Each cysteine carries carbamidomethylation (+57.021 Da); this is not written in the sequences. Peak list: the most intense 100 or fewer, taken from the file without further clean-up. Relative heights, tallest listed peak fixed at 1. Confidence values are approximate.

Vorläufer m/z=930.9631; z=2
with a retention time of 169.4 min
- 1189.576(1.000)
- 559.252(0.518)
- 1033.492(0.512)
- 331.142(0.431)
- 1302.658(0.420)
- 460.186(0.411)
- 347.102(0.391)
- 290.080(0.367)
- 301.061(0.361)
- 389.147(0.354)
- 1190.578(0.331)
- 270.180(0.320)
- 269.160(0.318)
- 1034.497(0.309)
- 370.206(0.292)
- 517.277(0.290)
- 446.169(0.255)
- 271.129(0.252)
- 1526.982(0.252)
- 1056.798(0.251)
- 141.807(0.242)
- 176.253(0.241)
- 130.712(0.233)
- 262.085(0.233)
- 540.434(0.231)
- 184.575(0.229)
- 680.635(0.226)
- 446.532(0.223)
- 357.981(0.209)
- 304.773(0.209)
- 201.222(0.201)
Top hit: LGCEVLGVSVDSQFTHL
Confidence in the match: firm
Calculated monoisotopic mass: 1859.9087 Da
Mass error: +1.6 ppm
Backbone bonds with an ion: 8 of 16
Precursor neutral mass: 1859.912 Da
Specificity: one end was not made by the enzyme
Stretches of unproven order: L1-C3, G7-V8, S9-Q13, H16-L17
Explained peaks: y2 (269.160), y3 (370.206), y4 (517.277), y9 (1033.492), y11 (1189.576), y12 (1302.658), b3 (331.142), b4 (460.186), b5 (559.252), int CE-CO (262.085), int VLG (270.180), int CE (290.080), int GCE (347.102), int CEV (389.147), int GCEV (446.169), y9 M+1 (1034.497), y11 M+1 (1190.578)

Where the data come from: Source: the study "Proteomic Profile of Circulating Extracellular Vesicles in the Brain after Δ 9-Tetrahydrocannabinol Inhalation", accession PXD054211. The specimen is from Rattus norvegicus. Experimental condition: strain: Wistar; material: cerebrospinal fluid extracellular vesicles; extract: size-exclusion EV isolation, RIPA lysis, tryptic digest. Enzyme used for proteolysis: trypsin. What were the spectra measured on? Q Exactive HF-X.